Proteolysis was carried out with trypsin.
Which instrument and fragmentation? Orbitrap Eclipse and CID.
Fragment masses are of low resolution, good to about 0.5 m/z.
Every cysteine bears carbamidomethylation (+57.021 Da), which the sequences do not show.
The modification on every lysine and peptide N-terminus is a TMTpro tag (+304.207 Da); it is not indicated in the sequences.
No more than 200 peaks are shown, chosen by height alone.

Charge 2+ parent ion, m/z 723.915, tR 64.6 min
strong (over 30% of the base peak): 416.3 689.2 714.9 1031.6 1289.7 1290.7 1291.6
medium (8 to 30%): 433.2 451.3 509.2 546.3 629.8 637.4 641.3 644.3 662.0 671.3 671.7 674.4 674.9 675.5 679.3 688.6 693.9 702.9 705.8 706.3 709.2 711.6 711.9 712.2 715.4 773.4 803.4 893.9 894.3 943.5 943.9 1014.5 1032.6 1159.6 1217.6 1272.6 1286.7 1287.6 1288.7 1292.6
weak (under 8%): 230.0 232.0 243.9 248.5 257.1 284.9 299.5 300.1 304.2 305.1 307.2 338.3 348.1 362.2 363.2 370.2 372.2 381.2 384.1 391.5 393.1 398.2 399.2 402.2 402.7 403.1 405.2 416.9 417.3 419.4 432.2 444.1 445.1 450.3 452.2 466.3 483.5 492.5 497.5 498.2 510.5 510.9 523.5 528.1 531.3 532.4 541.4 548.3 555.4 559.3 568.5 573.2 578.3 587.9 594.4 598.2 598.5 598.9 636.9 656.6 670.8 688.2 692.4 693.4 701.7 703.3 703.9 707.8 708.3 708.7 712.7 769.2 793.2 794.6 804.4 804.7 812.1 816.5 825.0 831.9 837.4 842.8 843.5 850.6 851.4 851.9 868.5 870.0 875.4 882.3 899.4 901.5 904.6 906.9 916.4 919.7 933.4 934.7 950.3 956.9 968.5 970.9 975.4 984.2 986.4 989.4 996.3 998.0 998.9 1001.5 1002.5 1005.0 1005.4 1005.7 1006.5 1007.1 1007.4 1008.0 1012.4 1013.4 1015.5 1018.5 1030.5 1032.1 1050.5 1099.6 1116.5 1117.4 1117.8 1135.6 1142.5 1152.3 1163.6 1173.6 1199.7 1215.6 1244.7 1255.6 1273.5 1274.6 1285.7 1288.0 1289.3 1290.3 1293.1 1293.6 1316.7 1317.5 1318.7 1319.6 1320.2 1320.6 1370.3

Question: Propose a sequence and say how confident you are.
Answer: QLQEIDQLR
Conf.: almost certain, 99%

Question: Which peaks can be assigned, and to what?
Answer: 1031.6 b6, 416.3 y3, 714.9 prec-H2O++, 1014.5 y8, 803.4 b4, 1272.6 b8, 644.3 y5, 451.3 y7++, 674.4 b3, 546.3 b2, 433.2 b1, 773.4 y6, 1159.6 b7, 398.2 y3-H2O, 531.3 y4, 901.5 y7, 1015.5 y8 isotope, 804.4 b4 isotope, 1273.5 b8 isotope

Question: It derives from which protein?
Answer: Putative NLP/P60-family protein (KY5_4884c, A0A291QE54), residues 154 to 162.